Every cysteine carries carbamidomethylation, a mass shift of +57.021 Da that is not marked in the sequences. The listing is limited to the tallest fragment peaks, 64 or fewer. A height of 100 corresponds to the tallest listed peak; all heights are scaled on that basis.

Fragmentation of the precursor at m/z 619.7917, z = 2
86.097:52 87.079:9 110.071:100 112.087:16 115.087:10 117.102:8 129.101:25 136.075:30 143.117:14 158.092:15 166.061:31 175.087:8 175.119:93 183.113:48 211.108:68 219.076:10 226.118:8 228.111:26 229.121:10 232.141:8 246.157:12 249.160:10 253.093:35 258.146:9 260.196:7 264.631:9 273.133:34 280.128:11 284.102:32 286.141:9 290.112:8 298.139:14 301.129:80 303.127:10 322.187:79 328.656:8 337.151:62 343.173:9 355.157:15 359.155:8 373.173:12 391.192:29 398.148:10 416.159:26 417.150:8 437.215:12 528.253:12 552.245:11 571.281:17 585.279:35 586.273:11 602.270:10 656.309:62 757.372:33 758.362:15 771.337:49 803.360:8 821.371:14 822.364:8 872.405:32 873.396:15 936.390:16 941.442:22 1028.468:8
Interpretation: VQ[Ammonia-loss]SGLDAGHSER
Reliability: 0.75
Ion assignments:
* 110.071 = immonium H
* 175.119 = y1
* 211.108 = b2
* 337.151 = b4-H2O
* 656.309 = y6
* 86.097 = immonium L/I
* 771.337 = y7
* 183.113 = a2
* 585.279 = y5
* 391.192 = y3
* 941.442 = y9
* 112.087 = immonium R-NH3
* 355.157 = b4
* 158.092 = y1-NH3
* 298.139 = b3
* 528.253 = y4
* 373.173 = int SGLD
* 280.128 = b3-H2O
* 258.146 = int SGL
* 286.141 = int GLD
* 1028.468 = y10
* 328.656 = y6 2+

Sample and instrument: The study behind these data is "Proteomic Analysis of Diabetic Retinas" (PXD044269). Sample species: Mus musculus. Recorded for this sample: strain: C57BL/6J; material: retina; extract: global proteome (no glycan enrichment). Digestion protease: trypsin. Tandem mass spectra were obtained on LTQ Orbitrap Velos by means of HCD fragmentation.